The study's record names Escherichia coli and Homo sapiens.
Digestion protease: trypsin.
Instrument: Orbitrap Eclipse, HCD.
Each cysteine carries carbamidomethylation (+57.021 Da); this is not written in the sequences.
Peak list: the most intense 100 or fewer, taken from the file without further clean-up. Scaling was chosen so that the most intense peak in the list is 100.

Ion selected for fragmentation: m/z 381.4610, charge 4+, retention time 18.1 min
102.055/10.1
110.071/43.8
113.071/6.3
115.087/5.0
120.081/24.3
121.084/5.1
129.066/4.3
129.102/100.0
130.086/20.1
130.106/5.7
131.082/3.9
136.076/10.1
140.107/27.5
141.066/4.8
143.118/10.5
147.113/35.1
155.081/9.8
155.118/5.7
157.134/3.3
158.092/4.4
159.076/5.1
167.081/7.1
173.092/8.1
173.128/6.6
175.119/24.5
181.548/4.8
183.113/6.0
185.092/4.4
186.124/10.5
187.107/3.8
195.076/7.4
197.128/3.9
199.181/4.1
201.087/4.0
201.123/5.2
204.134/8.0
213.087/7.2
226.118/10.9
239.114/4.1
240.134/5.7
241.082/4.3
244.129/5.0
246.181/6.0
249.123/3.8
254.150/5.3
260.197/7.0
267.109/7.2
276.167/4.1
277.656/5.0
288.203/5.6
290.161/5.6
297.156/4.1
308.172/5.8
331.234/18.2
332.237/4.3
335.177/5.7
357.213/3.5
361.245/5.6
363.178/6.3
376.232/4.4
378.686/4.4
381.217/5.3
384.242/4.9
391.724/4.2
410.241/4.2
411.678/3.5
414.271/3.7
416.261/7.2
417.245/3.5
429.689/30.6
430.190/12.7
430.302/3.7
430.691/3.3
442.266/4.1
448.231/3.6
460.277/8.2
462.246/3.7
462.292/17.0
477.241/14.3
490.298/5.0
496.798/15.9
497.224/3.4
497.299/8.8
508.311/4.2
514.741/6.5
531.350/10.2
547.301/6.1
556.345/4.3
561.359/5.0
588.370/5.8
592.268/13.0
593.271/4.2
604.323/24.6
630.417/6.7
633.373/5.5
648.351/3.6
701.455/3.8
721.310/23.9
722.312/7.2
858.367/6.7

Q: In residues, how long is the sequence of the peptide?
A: Residues: 14.

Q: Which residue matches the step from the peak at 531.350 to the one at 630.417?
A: Taking the difference yields 99.067, in agreement with valine (V), residue mass 99.068.

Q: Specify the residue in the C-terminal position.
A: Residue: lysine (K).

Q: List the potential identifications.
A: EESGKPGAHVTVK[Propionyl]K
Confidence in the match: 90%

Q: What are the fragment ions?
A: 102.055 -> a1, 110.071 -> immonium H, 129.102 -> y1-H2O, 130.086 -> y1-NH3, 130.106 -> y1-H2O 13C, 147.113 -> y1, 226.118 -> int PGA, 241.082 -> b2-H2O, 308.172 -> int AHV, 331.234 -> y2, 332.237 -> y2 13C, 363.178 -> int PGAH, 384.242 -> y6(2+), 430.302 -> y3, 462.246 -> int PGAHV, 496.798 -> y9(2+), 497.299 -> y9(2+) 13C, 531.350 -> y4, 630.417 -> y5